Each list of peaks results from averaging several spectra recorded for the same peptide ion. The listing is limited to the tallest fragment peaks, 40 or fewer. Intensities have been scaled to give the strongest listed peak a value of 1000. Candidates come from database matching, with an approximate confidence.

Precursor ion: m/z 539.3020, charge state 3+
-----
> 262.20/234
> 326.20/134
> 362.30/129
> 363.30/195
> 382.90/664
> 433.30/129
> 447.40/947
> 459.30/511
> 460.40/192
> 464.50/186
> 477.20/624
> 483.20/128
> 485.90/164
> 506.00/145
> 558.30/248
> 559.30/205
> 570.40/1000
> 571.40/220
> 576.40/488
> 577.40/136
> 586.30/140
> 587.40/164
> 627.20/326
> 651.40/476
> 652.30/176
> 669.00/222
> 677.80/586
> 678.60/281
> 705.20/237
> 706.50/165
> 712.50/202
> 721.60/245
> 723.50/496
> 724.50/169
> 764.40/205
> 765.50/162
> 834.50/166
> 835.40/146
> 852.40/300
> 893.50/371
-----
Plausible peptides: {"RPAAAALLEFVNTSR": 0.99}
Chemical formula: C71H118N22O21
Backbone bonds with an ion: 7 of 14
Organism: Schizosaccharomyces pombe
Order not fixed by the main ion series: R1-L7, S14-R15
Marked peaks:
262.20 → y2 +SR
363.30 → y3 +T
477.20 → y4 +N
576.40 → y5 +V
723.50 → y6 +F
362.30 → y6(2+)
852.40 → y7 +E
483.20 → y8(2+) +L
651.40 → b7
326.20 → b7(2+)
764.40 → b8 +L
382.90 → b8(2+)
893.50 → b9 +E
447.40 → b9(2+)
570.40 → b11(2+) +FV
627.20 → b12(2+) +N
677.80 → b13(2+) +T
558.30 → y5-H2O
669.00 → b13-H2O(2+)
712.50 → b14-H2O(2+)
721.60 → b14(2+) or y14-H2O(2+)
577.40 → y5 M+1
652.30 → b7 M+1
724.50 → y6 M+1

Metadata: The sample analysed here came from Schizosaccharomyces pombe. The peptide ions were fragmented by CID. Fragment tolerance: 0.5 m/z.